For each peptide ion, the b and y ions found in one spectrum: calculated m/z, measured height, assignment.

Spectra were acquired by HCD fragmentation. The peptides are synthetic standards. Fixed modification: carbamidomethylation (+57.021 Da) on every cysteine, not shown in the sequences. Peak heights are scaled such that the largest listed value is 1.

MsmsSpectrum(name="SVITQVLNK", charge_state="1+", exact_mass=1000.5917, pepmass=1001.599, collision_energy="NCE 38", MZ=[147.113,187.108,261.156,300.192,374.240,401.239,473.308,529.298,601.367,628.366,702.414,815.499], height=[0.13,1.00,0.51,0.75,0.35,0.53,0.19,0.18,0.04,0.13,0.07,0.01], annotation=["y1","b2","y2","b3","y3","b4","y4","b5","y5","b6","y6","y7"])

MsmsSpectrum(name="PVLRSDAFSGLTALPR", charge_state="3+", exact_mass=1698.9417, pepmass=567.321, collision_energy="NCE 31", MZ=[175.119,193.132,197.128,233.660,272.172,279.174,310.213,334.690,335.716,370.208,385.256,407.743,443.743,456.293,466.314,481.277,487.259,515.769,553.346,557.341,572.311,622.835,658.354,668.373,670.425,695.875,727.446,739.410,752.418,801.952,814.478,886.478,961.547,973.510,1030.532,1143.616], height=[0.04,0.01,0.07,0.01,0.17,0.08,0.01,0.09,0.01,0.13,0.24,0.01,0.07,0.54,0.02,0.01,0.09,0.12,0.01,1.00,0.03,0.03,0.01,0.08,0.11,0.01,0.26,0.32,0.13,0.07,0.21,0.16,0.01,0.05,0.27,0.05], annotation=["y1","y3 2+","b2","b4 2+","y2","y5 2+","b3","b6 2+","y6 2+","b7 2+","y3","y8 2+","b8 2+","y4","b4","y9 2+","b9 2+","b10 2+","b5","y5","b11 2+","b12 2+","b13 2+","b6","y6","y13 2+","y7","b7","y14 2+","y15 2+","y8","b8","y9","b9","b10","b11"])

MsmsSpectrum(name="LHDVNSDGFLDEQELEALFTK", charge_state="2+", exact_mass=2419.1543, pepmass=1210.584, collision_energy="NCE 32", MZ=[147.113,248.160,251.150,366.177,395.229,465.246,508.313,579.350,666.321,708.393,735.828,781.348,800.350,821.477,838.369,856.892,921.444,950.519,956.932,985.437,1078.578,1098.521,1154.042,1207.620,1213.548,1322.647,1342.591,1435.731,1470.650,1599.692,1639.821,1841.819,1841.880,1955.923], height=[0.11,0.34,1.00,0.96,0.45,0.30,0.24,0.23,0.07,0.19,0.04,0.24,0.14,0.15,0.05,0.04,0.03,0.09,0.04,0.20,0.08,0.13,0.08,0.16,0.15,0.14,0.06,0.11,0.08,0.08,0.12,0.06,0.06,0.05], annotation=["y1","y2","b2","b3","y3","b4","y4","y5","b6","y6","b13 2+","b7","b14 2+","y7","b8","b15 2+","y16 2+","y8","b17 2+","b9","y9","b10","y20 2+","y10","b11","y11","b12","y12","b13","b14","y14","b16","y16","y17"])

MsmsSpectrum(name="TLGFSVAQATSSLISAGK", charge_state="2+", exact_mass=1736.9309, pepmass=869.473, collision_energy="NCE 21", MZ=[147.113,204.134,215.139,272.160,275.171,362.203,419.229,475.287,506.261,588.372,605.329,616.846,660.362,675.404,676.366,733.896,762.407,804.425,818.949,863.483,875.462,934.520,976.510,1062.579,1133.616,1150.574,1232.684,1263.658,1319.717,1376.742,1463.774,1466.785,1523.806,1534.811,1591.833], height=[0.05,0.34,0.12,0.11,0.17,0.76,0.22,0.18,0.12,0.06,0.31,0.01,0.03,0.16,0.19,0.13,0.77,0.22,0.04,0.59,0.24,0.59,0.10,0.58,1.00,0.03,0.24,0.04,0.36,0.18,0.04,0.02,0.09,0.07,0.01], annotation=["y1","y2","b2","b3","y3","y4","b4","y5","b5","y6","b6","y13 2+","y14 2+","y7","b7","y15 2+","y16 2+","b8","y17 2+","y9","b9","y10","b10","y11","y12","b12","y13","b13","y14","b14","b15","y15","y16","b16","b17"])

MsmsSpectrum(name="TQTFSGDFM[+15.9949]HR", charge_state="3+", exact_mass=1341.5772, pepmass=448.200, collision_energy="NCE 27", MZ=[156.593,175.119,230.110,230.114,303.644,312.178,331.161,361.158,389.669,433.185,459.213,478.230,506.719,557.243,584.740,606.282,621.272,622.283,721.309,737.310,778.330,865.362,1012.431], height=[0.03,0.20,0.89,0.89,0.33,0.31,0.09,0.08,0.27,1.00,0.20,0.01,0.56,0.69,0.01,0.25,0.03,0.01,0.11,0.01,0.33,0.80,0.04], annotation=["y2 2+","y1","y3 2+","b2","y4 2+","y2","b3","y5 2+","y6 2+","y7 2+","y3","b4","y8 2+","y9 2+","b10 2+","y4","y10 2+","b6","y5","b7","y6","y7","y8"])

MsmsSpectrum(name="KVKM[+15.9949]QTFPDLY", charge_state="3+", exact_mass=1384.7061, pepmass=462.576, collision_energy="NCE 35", MZ=[182.081,228.171,252.154,295.165,356.266,366.707,440.241,488.768,546.281,602.823,631.360,732.407,879.476,976.528,1091.555], height=[1.00,0.03,0.01,0.04,0.01,0.02,0.14,0.02,0.20,0.01,0.01,0.02,0.05,0.01,0.02], annotation=["y1","b2","b4 2+","y2","b3","b6 2+","b7 2+","b8 2+","b9 2+","b10 2+","b5","b6","b7","b8","b9"])

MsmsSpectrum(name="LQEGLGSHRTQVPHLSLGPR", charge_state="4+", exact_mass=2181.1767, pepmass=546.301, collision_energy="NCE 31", MZ=[175.119,242.150,321.700,329.193,371.193,390.230,428.214,438.756,442.277,454.265,468.585,499.951,514.271,528.962,529.309,540.283,541.298,547.969,585.664,598.320,604.313,604.671,647.685,653.847,685.352,690.371,702.373,749.423,770.903,779.452,792.940,821.450,876.505,906.503], height=[0.03,0.30,0.01,0.03,0.04,0.03,0.01,0.21,0.04,0.01,0.01,0.01,0.14,0.02,0.17,0.04,0.01,0.16,0.05,0.01,0.01,0.39,1.00,0.02,0.26,0.11,0.02,0.04,0.02,0.04,0.02,0.06,0.12,0.02], annotation=["y1","b2","y6 2+","y3","b3","y7 2+","b4","y8 2+","y4","y12 3+","b13 3+","y13 3+","b14 3+","y14 3+","y5","b10 2+","b5","y15 3+","y16 3+","b6","b11 2+","y17 3+","y18 3+","b12 2+","b7","y19 3+","b13 2+","y13 2+","b14 2+","y7","y14 2+","y15 2+","y8","y17 2+"])

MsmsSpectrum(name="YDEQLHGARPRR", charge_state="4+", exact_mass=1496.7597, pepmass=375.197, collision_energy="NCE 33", MZ=[175.119,214.640,238.149,279.098,283.835,292.691,321.530,328.209,356.720,364.216,407.230,408.140,425.249,428.273,445.573,481.791,545.821,610.342,712.432], height=[0.91,0.03,0.02,0.08,0.28,0.01,0.07,0.04,0.68,0.05,0.10,0.02,1.00,0.08,0.32,0.78,0.49,0.03,0.01], annotation=["y1","y3 2+","y6 3+","b2","y7 3+","y4 2+","y8 3+","y5 2+","y6 2+","y9 3+","y10 3+","b3","y7 2+","y3","y11 3+","y8 2+","y9 2+","y10 2+","y6"])

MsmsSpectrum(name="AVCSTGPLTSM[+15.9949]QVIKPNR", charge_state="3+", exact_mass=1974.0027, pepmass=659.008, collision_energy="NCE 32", MZ=[171.113,331.143,386.215,514.310,595.322,627.394,700.390,728.901,779.424,822.941,854.521,902.956,1088.588,1189.636], height=[0.47,0.30,1.00,0.51,0.37,0.37,0.57,0.64,0.35,0.36,0.12,0.18,0.16,0.13], annotation=["b2","b3","y3","y4","y10 2+","y5","y12 2+","y13 2+","y14 2+","y15 2+","y7","y16 2+","y9","y10"])

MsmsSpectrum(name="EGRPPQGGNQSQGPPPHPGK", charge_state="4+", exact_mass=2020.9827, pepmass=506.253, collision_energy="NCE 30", MZ=[147.113,204.134,301.187,316.679,365.206,390.193,393.716,438.246,440.225,447.215,501.262,511.244,535.299,554.760,574.608,618.789,632.352,647.300,665.337,729.404,786.426,893.422,914.484], height=[0.13,0.09,0.56,0.08,0.46,0.07,0.15,0.06,0.11,0.57,0.20,0.84,0.21,0.40,0.09,0.10,1.00,0.25,0.11,0.68,0.97,0.08,0.15], annotation=["y1","y2","y3","y6 2+","y7 2+","b8 2+","y8 2+","y4","b4","b9 2+","y10 2+","b10 2+","y5","b11 2+","b17 3+","b12 2+","y6","b13 2+","b6","y7","y8","b9","y9"])

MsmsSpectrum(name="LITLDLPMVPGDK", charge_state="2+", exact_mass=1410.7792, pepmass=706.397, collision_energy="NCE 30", MZ=[147.113,227.175,262.140,319.161,328.223,372.191,416.214,515.282,743.376,856.460,971.487,1084.571,1185.618], height=[0.06,0.28,0.01,0.02,0.21,0.02,1.00,0.07,0.65,0.19,0.35,0.13,0.42], annotation=["y1","b2","y2","y3","b3","y7 2+","y4","y5","y7","y8","y9","y10","y11"])

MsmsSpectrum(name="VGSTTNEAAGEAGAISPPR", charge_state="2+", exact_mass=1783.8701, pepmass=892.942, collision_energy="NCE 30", MZ=[175.119,369.224,456.257,640.378,689.310,697.399,760.347,768.436,954.500,1025.537,1096.575,1225.617,1339.660], height=[0.08,0.53,0.42,0.07,0.10,0.11,0.08,0.36,1.00,0.86,0.69,0.29,0.30], annotation=["y1","y3","y4","y6","b7","y7","b8","y8","y10","y11","y12","y13","y14"])